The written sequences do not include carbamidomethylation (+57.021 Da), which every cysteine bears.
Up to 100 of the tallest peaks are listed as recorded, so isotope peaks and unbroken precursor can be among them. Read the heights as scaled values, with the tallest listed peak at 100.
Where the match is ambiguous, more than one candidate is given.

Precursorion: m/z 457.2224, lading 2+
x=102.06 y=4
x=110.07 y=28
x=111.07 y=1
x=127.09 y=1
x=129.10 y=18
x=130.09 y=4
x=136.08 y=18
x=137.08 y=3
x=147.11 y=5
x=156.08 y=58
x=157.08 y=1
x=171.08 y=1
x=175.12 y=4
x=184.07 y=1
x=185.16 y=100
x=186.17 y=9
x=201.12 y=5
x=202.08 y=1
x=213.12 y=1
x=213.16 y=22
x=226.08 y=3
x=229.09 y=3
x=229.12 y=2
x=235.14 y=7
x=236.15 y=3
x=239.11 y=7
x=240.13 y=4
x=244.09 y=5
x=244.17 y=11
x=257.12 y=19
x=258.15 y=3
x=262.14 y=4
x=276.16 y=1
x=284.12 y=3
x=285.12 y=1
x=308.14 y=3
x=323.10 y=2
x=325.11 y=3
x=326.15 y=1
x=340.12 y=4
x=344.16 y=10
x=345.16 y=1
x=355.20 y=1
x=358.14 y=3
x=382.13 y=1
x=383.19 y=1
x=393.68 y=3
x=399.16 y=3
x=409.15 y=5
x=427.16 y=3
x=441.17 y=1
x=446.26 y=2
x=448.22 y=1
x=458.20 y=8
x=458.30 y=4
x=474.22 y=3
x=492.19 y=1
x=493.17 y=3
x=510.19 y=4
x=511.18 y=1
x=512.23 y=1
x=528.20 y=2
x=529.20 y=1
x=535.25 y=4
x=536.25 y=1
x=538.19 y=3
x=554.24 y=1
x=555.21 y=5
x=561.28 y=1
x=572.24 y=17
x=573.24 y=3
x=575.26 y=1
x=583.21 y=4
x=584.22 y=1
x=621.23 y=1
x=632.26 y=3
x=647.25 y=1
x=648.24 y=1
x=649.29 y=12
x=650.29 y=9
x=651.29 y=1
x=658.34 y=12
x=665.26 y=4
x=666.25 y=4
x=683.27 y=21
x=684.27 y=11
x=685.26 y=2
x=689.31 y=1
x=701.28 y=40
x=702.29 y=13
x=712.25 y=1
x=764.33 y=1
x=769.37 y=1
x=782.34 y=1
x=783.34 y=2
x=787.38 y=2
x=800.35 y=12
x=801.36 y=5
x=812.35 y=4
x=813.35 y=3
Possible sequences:
  LVENNSTH, secure
PTMs: none
Monoisotopic mass: 912.4301 Da
Precursor error: +0.2 ppm
Explained intensity: 63%
Bonds covered: 6 of 7
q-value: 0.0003
Species: Bacillus amyloliquefaciens
Measured neutral mass: 912.430 Da
Order not fixed by the main ion series: none
Peak labels: 102.06 is imm E; 110.07 is imm H; 111.07 is imm H+i; 156.08 is y_1; 157.08 is y_1+i; 184.07 is internal-NS-18; 185.16 is a_2; 186.17 is a_2+i; 201.12 is internal-VE-28; 202.08 is internal-NS; 213.16 is b_2; 226.08 is internal-EN-18; 229.09 is internal-NN; 229.12 is internal-VE; 239.11 is y_2-18; 244.09 is internal-EN; 257.12 is y_2; 326.15 is y_3-18; 340.12 is internal-ENN-18; 344.16 is y_3; 345.16 is y_3+i; 358.14 is internal-ENN; 441.17 is y_4-17; 448.22 is parent-18^2; 554.24 is y_5-18; 555.21 is y_5-17; 572.24 is y_5; 573.24 is y_5+i; 683.27 is y_6-18; 701.28 is y_6; 702.29 is y_6+i; 782.34 is y_7-18; 800.35 is y_7; 801.36 is y_7+i

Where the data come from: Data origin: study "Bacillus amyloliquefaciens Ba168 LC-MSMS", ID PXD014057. The material is from Bacillus amyloliquefaciens. Recorded for this sample: strain: Ba168 (CGMCC 6462); material: culture supernatant proteins; medium: inorganic nitrogen medium (glucose, ammonium sulfate); time: 72 h; extract: ammonium sulfate precipitate, tryptic digest. Peptides were generated by digestion with trypsin. Instrument: Q Exactive.